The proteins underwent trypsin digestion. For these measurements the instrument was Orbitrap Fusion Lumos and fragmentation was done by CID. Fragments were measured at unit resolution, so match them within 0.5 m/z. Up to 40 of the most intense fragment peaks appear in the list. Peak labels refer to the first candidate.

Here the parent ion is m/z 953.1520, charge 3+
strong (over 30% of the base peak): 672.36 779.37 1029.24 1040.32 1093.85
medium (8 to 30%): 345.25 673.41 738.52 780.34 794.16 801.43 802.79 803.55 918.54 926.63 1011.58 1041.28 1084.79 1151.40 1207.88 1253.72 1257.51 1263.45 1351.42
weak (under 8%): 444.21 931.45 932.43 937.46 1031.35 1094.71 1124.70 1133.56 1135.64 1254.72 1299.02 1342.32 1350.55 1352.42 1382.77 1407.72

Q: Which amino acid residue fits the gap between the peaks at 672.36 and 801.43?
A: The interval measures 129.07 and matches glutamate (E), residue mass 129.04.

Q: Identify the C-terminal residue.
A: R (arginine).

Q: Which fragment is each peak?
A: y_7 (779.37), y_10 +LQD (1135.64), y_13 2+ +PSR (738.52), y_14 2+ +E (802.79), y_18 2+ (1029.24), y_19 2+ +E (1093.85), y_20 2+ +D (1151.40), y_21 2+ +I (1207.88), y_22 2+ +V (1257.51), b_1 +(+229.16)-D (345.25), b_4 +VID (672.36), b_5 +E (801.43), b_7 +PI (1011.58), b_8 +I (1124.70), b_9 +E (1253.72), b_10 +E (1382.77), b_14 2+ (918.54), b_16 2+ +QD (1040.32), b_18 2+ +SV (1133.56), b_20 2+ +ME (1263.45), b_21 2+ +A (1299.02), b_22 2+ +S (1342.32), y_19-H2O 2+ (1084.79), b_4 isotope (673.41), y_7 isotope (780.34), b_9 isotope (1254.72)

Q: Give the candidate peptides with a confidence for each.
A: (+229.16)-DVIDEPIIEEPSRLQDSVMEASR
Confidence: confident, 99%

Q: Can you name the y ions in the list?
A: y7, y10, y13, y14, y18, y19, y20, y21 and y22.

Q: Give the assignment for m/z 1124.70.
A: Ion b_8 is the peak at m/z 1124.70: the first 8 residues (DVIDEPII), charge 1+.